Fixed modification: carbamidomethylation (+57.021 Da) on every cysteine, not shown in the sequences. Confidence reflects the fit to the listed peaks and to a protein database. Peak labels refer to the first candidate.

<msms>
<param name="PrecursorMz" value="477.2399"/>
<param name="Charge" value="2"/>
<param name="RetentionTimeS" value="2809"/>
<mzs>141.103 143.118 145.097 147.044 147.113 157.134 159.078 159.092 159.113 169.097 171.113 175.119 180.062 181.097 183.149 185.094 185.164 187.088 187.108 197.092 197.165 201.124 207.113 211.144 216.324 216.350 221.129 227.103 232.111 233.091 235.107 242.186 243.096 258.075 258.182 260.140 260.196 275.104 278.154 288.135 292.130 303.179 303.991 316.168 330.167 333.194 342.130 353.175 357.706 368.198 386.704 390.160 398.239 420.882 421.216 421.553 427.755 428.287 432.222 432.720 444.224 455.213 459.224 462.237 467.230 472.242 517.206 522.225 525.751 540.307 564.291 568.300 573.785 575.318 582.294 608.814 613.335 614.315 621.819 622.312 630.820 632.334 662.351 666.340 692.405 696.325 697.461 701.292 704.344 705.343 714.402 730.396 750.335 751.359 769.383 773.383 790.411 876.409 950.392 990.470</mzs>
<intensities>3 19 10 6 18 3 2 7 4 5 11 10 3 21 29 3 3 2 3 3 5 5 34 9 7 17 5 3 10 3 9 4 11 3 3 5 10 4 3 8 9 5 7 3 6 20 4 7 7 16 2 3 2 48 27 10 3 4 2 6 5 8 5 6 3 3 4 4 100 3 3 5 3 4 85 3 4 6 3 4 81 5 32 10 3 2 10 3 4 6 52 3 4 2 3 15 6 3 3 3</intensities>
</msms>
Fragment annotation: y1 147.113, immonium W 159.092, b2-NH3 275.104, b2 292.130, y2-NH3 316.168, y2 333.194, y6-H2O^2 386.704, y3-H2O 444.224, y3 462.237, y4 575.318, y5 662.351, y6-NH3 773.383, y6 790.411
Sequences that fit:
1) YQSLEWK (0.90)
Elemental formula: C45H64N10O13; Calculated monoisotopic mass: 952.4654 Da; Error: -0.2 ppm; Matched intensity: 13%; Protein match: ATP-binding cassette sub-family B member 6 (ABCB6, A5D7P7); Residues: 485-491; Order taken from the database: none

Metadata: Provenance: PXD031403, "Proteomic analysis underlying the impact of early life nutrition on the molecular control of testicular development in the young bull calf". The sample analysed here came from Bos taurus. Holstein bull calves were fed a high or moderate plane of nutrition for the first 12 weeks of life. Testes parenchyma proteomes were compared to see how early life nutrition affects testicular development. Experimental condition: material: testes parenchyma. Peptides were produced with trypsin as the protease. Which instrument and fragmentation? Q Exactive and HCD.